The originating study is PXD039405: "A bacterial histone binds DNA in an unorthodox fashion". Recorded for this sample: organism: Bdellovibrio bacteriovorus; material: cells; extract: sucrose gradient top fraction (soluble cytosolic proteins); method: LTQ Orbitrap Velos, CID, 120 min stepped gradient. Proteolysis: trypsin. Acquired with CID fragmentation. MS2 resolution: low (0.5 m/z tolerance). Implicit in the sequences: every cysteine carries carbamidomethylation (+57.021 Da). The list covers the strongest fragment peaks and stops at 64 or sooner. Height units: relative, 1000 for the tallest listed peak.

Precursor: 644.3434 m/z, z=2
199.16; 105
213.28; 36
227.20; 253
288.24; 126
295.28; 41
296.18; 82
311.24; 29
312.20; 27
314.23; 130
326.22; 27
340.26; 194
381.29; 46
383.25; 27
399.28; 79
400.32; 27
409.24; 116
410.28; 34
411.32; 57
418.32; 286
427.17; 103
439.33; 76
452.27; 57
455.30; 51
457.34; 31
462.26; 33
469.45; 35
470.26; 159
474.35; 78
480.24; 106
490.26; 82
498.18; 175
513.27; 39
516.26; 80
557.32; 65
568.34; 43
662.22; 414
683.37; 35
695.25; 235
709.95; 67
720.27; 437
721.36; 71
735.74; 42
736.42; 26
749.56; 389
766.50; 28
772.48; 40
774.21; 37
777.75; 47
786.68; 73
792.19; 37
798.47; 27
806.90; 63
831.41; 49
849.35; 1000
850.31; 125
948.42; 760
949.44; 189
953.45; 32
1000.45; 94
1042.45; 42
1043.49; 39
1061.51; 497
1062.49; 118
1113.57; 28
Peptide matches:
* LLIVEDDSDIR | 99%
Chemical formula: C55H94N14O21; Intensity explained: 55%; Bonds covered: 8 of 10; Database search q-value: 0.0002; Neutral mass: 1286.672 Da
What each peak is: y2 (288.24); y4 (490.26); y6 (720.27); y7 (849.35); y8 (948.42); y9 (1061.51); b2 (227.20); b3 (340.26); b4 (439.33); b5 (568.34); b6 (683.37); b7 (798.47); b9 (1000.45); b10 (1113.57); y7-H2O (831.41); a2 (199.16); a4 (411.32); y6 iso1 (721.36); y7 iso1 (850.31); y8 iso1 (949.44); y9 iso1 (1062.49)